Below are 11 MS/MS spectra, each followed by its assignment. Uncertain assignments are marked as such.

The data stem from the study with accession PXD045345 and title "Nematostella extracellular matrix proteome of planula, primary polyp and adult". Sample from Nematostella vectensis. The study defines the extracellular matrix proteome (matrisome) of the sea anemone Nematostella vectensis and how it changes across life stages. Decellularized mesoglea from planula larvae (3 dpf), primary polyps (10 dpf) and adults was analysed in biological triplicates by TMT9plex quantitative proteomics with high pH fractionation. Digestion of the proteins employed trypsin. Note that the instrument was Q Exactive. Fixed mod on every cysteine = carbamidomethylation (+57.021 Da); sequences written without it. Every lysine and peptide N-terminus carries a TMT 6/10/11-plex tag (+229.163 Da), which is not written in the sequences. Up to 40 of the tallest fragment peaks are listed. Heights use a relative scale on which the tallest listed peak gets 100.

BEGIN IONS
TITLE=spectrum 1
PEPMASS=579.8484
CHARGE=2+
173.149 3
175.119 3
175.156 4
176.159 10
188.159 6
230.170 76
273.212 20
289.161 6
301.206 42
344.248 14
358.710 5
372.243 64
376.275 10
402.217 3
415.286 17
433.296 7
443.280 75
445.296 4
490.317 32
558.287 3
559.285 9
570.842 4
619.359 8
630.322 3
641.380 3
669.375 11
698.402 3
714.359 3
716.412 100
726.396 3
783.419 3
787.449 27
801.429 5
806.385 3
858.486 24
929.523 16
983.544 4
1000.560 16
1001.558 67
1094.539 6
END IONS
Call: AAAPEGGK - confident
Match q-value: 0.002
From protein: Sodium/potassium-transporting ATPase subunit alpha (NEMVEDRAFT_v1g186331, A7S6M1)
Location: 32-39
Assignments:
230.170  whole tag
273.212  a1
301.206  b1
344.248  a2
358.710  y5(2+)
372.243  b2
376.275  y1
415.286  a3
433.296  y2
443.280  b3
490.317  y3
570.842  prec-H2O(2+)
619.359  y4
641.380  a5
669.375  b5
698.402  y5-H2O
716.412  y5
726.396  b6
783.419  b7
787.449  y6
858.486  y7

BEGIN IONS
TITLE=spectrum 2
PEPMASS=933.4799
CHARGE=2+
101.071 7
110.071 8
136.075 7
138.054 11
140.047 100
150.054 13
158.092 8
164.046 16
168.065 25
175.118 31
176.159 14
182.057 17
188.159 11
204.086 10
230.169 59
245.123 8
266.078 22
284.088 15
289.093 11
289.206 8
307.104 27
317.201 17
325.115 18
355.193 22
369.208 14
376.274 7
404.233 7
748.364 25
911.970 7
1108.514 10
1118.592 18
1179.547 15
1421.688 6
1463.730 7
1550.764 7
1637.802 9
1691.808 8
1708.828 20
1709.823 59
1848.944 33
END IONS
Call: SSTQDTCVALQALSR - fairly confident
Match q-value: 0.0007
From protein: Alpha-macroglobulin receptor-binding domain-containing protein (NEMVEDRAFT_v1g11150, A7SSB9)
Location: 342-356
Assignments:
101.071  imm. Q
158.092  y1-NH3
175.118  y1
230.169  whole tag
245.123  y2-NH3
289.206  a1
317.201  b1
404.233  b2
748.364  b5
1108.514  b8
1118.592  y10
1179.547  b9

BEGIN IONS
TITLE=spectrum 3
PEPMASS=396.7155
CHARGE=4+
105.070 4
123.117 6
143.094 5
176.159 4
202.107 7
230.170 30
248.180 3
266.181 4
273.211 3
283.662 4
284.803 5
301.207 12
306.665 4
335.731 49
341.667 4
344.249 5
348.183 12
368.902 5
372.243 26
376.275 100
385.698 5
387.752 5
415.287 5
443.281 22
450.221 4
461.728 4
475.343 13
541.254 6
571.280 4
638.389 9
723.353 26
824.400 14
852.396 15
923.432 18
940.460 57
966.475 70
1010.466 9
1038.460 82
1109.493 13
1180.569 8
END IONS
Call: GELVDAGEAVK + a calcium ion in place of two protons (+37.947 Da) (site open) - doubtful
Assignments:
230.170  whole tag
348.183  y4-H2O(2+)
376.275  y1
385.698  y5(2+)
475.343  y2
824.400  y6-NH3
1010.466  a8
1038.460  b8
1109.493  b9

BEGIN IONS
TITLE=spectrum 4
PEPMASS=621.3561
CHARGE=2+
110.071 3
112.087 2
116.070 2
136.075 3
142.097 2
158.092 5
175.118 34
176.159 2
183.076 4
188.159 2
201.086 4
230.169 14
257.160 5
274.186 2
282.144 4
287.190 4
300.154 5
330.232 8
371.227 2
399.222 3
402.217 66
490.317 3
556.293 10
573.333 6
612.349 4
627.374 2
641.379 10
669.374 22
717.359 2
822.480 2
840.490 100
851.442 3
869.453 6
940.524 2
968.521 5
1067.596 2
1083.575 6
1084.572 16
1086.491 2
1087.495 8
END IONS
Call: GDPGIP[Oxidation]SVVR - leaning
Assignments:
112.087  imm. R-NH3
158.092  y1-NH3
175.118  y1
183.076  int(P[Oxidation]S-H2O)
201.086  int(P[Oxidation]S)
230.169  whole tag
257.160  y2-NH3
274.186  y2
282.144  int(P[Oxidation]SV-H2O)
287.190  b1
300.154  int(P[Oxidation]SV)
399.222  int(P[Oxidation]SVV)
402.217  b2
556.293  b4
573.333  y5
612.349  prec-H2O(2+)
641.379  a5
669.374  b5
822.480  y8-H2O
840.490  y8
851.442  b7-H2O
869.453  b7
940.524  a8
968.521  b8
1067.596  b9

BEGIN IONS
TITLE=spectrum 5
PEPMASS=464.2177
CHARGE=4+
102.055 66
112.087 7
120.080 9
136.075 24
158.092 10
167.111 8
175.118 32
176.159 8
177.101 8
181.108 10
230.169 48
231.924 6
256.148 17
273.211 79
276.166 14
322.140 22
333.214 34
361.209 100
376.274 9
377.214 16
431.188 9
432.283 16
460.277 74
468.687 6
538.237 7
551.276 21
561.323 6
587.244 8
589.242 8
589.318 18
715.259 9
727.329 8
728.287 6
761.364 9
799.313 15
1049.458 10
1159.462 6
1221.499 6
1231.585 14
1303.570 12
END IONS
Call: MVEGDIYLDSSTTR, carrying a calcium ion in place of two protons (+37.947 Da) at an undetermined site - fairly confident
From protein: Metalloendopeptidase (NEMVEDRAFT_v1g172519, A7SNJ4)
Location: 1-14
Assignments:
102.055  imm. E
112.087  imm. R-NH3
136.075  imm. Y
158.092  y1-NH3
175.118  y1
230.169  whole tag
276.166  y2
333.214  a1
361.209  b1
377.214  y3
432.283  a2
460.277  b2
551.276  y5
561.323  a3
589.318  b3
799.313  b5
1303.570  b9

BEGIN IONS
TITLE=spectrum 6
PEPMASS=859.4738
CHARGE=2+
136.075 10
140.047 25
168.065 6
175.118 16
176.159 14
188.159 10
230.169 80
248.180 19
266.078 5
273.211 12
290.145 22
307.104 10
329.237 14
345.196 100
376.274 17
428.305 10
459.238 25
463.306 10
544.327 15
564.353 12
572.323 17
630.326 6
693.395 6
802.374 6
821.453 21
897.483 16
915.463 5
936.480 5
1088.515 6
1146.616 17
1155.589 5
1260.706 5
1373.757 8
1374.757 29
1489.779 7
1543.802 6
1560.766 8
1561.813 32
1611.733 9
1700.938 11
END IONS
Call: N[Deamidated]NLPLDQETSK - confident
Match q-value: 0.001
From protein: Integrin beta (NEMVEDRAFT_v1g123281, A7SM23)
Location: 178-188
Assignments:
230.169  whole tag
345.196  b1
376.274  y1
459.238  b2
463.306  y2
544.327  a3
564.353  y3
572.323  b3
693.395  y4
821.453  y5
897.483  b6
936.480  y6
1146.616  y8

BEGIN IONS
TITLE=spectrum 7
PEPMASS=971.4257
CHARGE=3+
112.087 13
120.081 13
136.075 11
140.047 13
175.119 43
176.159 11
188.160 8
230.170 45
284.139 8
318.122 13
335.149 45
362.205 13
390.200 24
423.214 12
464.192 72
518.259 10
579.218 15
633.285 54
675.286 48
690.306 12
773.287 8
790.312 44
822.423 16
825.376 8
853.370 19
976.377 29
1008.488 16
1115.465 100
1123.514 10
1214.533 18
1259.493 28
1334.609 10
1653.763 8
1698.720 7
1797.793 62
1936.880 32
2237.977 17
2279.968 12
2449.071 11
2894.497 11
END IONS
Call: CQDGYFDVPWRPADADNPN[Deamidated]ECR - leaning or CQDGYFDVPWRPADADN[Deamidated]PNECR - doubtful
Same sequence; the site is what is uncertain.
From protein: Laminin subunit beta-1 (NEMVEDRAFT_v1g187372, A7S9X8)
Location: 297-318
Assignments, assuming the first:
112.087  imm. R-NH3
120.081  imm. F
136.075  imm. Y
175.119  y1
230.170  whole tag
284.139  int(PW)
318.122  y2-NH3
335.149  y2
362.205  a1
390.200  b1
464.192  y3
518.259  b2
579.218  y4
633.285  b3
690.306  b4
773.287  y6-NH3
790.312  y6
825.376  a5
853.370  b5
976.377  y8
1115.465  b7
1214.533  b8
1259.493  y11
1653.763  b11
1698.720  y14
1797.793  y15
1936.880  b14
2279.968  y19
2449.071  b19

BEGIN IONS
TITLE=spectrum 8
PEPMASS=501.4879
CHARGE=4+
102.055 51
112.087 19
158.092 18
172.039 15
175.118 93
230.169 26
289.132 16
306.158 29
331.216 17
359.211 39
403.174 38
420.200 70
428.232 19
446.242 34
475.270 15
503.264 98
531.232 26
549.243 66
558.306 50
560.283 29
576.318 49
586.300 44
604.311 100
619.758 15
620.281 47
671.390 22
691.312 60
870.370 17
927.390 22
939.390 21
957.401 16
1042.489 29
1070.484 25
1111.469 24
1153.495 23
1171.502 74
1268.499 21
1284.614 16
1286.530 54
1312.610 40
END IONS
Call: no reliable match

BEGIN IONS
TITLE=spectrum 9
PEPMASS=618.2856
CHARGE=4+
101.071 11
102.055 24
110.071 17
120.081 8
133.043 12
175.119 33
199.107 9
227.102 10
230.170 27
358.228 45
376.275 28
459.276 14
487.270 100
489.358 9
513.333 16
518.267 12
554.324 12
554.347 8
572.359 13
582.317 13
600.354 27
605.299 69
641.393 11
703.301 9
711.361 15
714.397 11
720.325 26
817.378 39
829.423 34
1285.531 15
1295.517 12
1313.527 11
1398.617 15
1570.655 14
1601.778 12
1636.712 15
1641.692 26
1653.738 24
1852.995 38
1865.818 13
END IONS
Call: no reliable match

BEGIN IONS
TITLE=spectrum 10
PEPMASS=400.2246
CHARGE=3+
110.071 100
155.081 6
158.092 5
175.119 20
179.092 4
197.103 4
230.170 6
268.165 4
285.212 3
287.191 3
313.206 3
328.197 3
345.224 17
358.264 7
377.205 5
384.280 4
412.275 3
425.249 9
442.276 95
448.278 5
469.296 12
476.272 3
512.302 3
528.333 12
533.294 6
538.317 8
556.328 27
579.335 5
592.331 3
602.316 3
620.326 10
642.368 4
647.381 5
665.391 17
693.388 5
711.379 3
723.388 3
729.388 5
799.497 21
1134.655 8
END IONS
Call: M[Oxidation]VGSHPGLR - confident
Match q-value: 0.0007
Assignments:
110.071  imm. H
155.081  int(PG)
158.092  y1-NH3
175.119  y1
230.170  whole tag
268.165  int(PGL)
328.197  y3-NH3
345.224  y3
377.205  b1
412.275  b2-CH4SO
425.249  y4-NH3
442.276  y4
448.278  a2
469.296  b3-CH4SO
476.272  b2
533.294  b3
556.328  b4-CH4SO
579.335  y5
592.331  a4
602.316  b4-H2O
620.326  b4
693.388  b5-CH4SO
723.388  y7

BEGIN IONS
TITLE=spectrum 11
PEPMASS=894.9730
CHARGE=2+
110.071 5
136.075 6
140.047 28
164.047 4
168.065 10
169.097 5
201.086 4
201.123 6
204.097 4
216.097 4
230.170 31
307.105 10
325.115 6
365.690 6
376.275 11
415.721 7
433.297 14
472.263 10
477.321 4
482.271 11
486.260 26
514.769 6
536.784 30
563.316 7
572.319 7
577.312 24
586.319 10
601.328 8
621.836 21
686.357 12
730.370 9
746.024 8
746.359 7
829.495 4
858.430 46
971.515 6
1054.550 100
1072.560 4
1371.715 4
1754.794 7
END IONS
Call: AYHEQLTVAEITNA - confident
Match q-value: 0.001
Assignments:
110.071  imm. H
136.075  imm. Y
201.086  int(AE)
201.123  int(TV)
204.097  y2
216.097  int(TN)
230.170  whole tag
536.784  b7(2+)
577.312  b8-H2O(2+)
586.319  b8(2+)
601.328  b3
621.836  b9(2+)
686.357  b10(2+)
730.370  b4
858.430  b5
971.515  b6
1054.550  b7-H2O
1072.560  b7
1371.715  b10